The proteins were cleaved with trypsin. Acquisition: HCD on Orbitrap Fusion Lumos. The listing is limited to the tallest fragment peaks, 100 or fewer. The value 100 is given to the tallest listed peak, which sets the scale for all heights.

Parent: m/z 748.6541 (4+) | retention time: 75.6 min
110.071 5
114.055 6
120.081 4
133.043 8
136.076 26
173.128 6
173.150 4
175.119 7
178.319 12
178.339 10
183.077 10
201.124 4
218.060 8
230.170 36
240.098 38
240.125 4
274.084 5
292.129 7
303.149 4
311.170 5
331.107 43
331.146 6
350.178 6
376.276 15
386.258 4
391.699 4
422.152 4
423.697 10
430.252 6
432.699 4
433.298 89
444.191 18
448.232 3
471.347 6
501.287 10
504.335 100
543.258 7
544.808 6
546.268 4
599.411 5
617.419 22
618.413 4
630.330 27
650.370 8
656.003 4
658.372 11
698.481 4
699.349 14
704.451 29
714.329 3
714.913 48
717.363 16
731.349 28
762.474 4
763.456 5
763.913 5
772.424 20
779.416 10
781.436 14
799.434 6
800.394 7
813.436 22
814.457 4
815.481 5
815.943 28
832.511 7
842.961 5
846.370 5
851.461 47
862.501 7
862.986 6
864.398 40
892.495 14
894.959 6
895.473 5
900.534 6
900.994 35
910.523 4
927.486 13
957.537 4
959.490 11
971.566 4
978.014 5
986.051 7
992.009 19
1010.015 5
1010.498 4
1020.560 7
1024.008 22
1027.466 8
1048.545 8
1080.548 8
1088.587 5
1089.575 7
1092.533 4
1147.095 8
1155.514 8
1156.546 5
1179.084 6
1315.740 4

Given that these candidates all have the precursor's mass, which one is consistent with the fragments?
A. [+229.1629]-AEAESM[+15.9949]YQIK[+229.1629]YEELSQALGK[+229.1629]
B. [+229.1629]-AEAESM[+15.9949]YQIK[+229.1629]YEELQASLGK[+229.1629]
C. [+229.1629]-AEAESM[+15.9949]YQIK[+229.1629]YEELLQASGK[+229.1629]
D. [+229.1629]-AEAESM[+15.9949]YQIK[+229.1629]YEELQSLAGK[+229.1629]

Selected: D, [+229.1629]-AEAESM[+15.9949]YQIK[+229.1629]YEELQSLAGK[+229.1629]. Match counts for b and y ions: 17 for A, 17 for B, 16 for C and 19 for D.

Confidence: 0.99
Explained peaks:
y1 +K[+229.1629] 376.276
y2 +G 433.298
y3 +A 504.335
y4 +L 617.419
y5 +S 704.451
y6 +Q 832.511
y11²⁺ 862.501
b2 +[+229.1629]-AE 430.252
b3 +A 501.287
b4 +E 630.330
b5 +S 717.363
b6 +M[+15.9949] 864.398
b7 +Y 1027.466
b8 +Q 1155.514
b10²⁺ +IK[+229.1629] 813.436
b11²⁺ +Y 894.959
b12²⁺ +E 959.490
b13²⁺ +E 1024.008
b14²⁺ +L 1080.548
y4-H2O 599.411
y6-NH3 815.481
b5-H2O 699.349
b6-CH4SO 800.394
b16-H2O²⁺ 1179.084
int SL-CO 173.128
int SL 201.124
int YQ 292.129
int IK[+229.1629] 471.347
int K[+229.1629]YE 650.370
int YQIK[+229.1629] 762.474
int IK[+229.1629]YE 763.456
int K[+229.1629]YEE 779.416
immonium Y 136.076
intact tag 230.170